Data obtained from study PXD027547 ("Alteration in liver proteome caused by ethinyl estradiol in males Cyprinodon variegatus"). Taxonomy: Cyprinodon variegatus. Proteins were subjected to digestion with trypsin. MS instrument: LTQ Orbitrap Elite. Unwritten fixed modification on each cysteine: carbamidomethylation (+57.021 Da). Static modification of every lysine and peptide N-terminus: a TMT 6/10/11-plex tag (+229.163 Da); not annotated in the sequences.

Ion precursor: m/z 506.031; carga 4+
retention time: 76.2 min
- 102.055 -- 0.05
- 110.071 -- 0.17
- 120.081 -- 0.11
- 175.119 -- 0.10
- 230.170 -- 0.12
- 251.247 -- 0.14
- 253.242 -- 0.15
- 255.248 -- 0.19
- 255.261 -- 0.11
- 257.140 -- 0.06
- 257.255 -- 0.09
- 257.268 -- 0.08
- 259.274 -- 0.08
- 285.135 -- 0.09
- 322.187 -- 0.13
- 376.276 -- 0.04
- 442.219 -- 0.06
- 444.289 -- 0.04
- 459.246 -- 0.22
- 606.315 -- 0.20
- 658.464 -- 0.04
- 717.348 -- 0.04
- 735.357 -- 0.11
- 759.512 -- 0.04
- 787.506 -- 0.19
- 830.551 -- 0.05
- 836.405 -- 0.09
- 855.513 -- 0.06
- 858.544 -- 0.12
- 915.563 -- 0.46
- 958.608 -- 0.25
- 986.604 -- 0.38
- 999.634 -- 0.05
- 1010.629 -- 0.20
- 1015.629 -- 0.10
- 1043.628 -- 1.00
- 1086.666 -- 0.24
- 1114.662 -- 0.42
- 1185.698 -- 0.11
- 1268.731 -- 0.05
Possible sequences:
1. KAEAGAGAATEFHFR (99%)
Calculated monoisotopic mass: 2020.0896 Da
Intensity explained: 80%
Bonds covered: 13 of 14
Source protein: Ribosomal protein S10 (A0A3Q2FWB5)
Residues: 140-154
Taxon: Cyprinodon variegatus
Order not fixed by the main ion series: K1-A2
Assignments:
| m/z | ion |
|---|---|
| 175.119 | y1 |
| 322.187 | y2 |
| 459.246 | y3 |
| 606.315 | y4 |
| 735.357 | y5 |
| 836.405 | y6 |
| 658.464 | b2 |
| 787.506 | b3 |
| 858.544 | b4 |
| 915.563 | b5 |
| 986.604 | b6 |
| 1043.628 | b7 |
| 1114.662 | b8 |
| 1185.698 | b9 |
| 442.219 | y3-NH3 |
| 717.348 | y5-H2O |
| 1268.731 | b10-H2O |
| 759.512 | a3 |
| 830.551 | a4 |
| 958.608 | a6 |
| 1015.629 | a7 |
| 1086.666 | a8 |
| 257.140 | int. FH-CO |
| 285.135 | int. FH |
| 102.055 | imm. E |
| 110.071 | imm. H |
| 120.081 | imm. F |
| 230.170 | intact tag |